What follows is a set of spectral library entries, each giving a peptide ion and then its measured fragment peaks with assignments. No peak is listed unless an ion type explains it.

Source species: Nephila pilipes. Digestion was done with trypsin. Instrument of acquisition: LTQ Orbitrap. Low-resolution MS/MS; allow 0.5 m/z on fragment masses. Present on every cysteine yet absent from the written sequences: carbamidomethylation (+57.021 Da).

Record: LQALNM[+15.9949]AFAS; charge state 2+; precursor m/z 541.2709
426.2 (23) [b4]
523.2 (47) [b5-NH3]
532.2 (100) [precursor-H2O²⁺]
656.3 (32) [y6]
687.3 (10) [b6]
758.3 (19) [b7]
759.4 (10) [b7 13C]
822.3 (8) [y8-H2O]
905.2 (69) [b8]
976.3 (13) [b9]
Assignment confidence: very high